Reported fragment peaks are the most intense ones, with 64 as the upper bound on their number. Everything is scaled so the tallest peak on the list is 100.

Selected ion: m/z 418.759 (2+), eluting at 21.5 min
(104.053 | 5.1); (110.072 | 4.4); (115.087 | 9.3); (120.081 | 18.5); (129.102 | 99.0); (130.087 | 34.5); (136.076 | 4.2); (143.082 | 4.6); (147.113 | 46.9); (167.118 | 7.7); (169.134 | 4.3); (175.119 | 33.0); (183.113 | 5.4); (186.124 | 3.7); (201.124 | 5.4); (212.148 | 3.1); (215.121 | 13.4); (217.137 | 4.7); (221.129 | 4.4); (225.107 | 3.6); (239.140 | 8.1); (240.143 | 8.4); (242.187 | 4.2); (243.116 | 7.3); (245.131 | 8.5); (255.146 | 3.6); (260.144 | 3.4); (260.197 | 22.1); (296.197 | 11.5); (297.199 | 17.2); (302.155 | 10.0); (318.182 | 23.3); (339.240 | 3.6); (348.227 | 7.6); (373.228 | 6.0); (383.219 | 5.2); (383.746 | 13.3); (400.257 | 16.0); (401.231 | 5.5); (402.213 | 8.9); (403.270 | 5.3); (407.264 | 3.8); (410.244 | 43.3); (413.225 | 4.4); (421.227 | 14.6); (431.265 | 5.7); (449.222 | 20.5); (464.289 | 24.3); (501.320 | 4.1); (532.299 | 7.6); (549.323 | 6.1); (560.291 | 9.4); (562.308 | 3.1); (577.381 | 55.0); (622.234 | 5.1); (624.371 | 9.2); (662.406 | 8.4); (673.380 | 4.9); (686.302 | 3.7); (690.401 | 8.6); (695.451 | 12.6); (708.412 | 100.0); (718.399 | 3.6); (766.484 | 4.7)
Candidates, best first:
1. KMLGFIK (confidence 0.99)
Calculated mass: 835.4990 Da; Share of listed intensity explained: 60%; Bond coverage: 6 of 6; Precursor neutral mass: 835.503 Da; Residues whose order the peaks leave open: none
Labelled peaks: 708.412 [y6], 129.102 [y1-H2O], 147.113 [y1], 410.244 [parent-NH3 2+], 130.087 [y1-NH3], 464.289 [y4], 318.182 [int LGF], 260.197 [y2], 449.222 [int MLGF], 120.081 [imm. F], 302.155 [int MLG], 560.291 [b5-NH3], 690.401 [b6], 245.131 [int ML], 662.406 [a6], 243.116 [b2-NH3], 373.228 [b3], 431.265 [int LGFI], 104.053 [imm. M], 673.380 [b6-NH3], 217.137 [int ML-CO], 413.225 [b4-NH3], 242.187 [y2-H2O], 407.264 [y3], 260.144 [b2]

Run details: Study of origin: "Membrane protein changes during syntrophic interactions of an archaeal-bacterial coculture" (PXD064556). The study's record names Nitratidesulfovibrio vulgaris str. Hildenborough and Methanococcus maripaludis S2. The sample: treatment: monoculture; material: whole cells; medium: CCMA medium, anaerobic, 37 °C; time: stationary phase. Proteolysis was carried out with trypsin. Acquisition: HCD on Orbitrap Exploris 480.